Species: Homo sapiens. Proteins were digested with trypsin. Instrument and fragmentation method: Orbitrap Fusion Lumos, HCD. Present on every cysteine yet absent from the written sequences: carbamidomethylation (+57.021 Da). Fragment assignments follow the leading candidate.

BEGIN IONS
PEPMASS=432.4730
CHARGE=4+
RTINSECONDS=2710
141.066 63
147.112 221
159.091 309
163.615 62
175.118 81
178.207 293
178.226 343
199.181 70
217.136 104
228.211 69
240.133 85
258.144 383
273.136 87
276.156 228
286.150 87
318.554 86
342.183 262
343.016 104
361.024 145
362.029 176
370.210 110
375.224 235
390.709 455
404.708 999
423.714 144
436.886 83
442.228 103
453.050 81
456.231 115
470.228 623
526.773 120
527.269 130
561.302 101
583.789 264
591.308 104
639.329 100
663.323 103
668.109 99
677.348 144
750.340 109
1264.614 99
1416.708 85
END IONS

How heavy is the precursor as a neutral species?
1725.863 Da, where the mass equals 4 times (m/z − 1.00728).

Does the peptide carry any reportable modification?
Negative.

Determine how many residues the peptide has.
13 amino acid residues.

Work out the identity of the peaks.
147.112 [y1], 276.156 [y2], 375.224 [y3], 561.302 [y4], 404.708 [b6^2], 470.228 [b7^2], 526.773 [b8^2], 583.789 [b9^2], 258.144 [y2-18], 159.091 [Imm-W]

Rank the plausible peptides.
RKEQEHMINWVEK (confident, 99%)

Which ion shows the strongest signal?
The ion observed at m/z 404.708 is b6^2. It represents the first 6 residues (RKEQEH), charge 2+.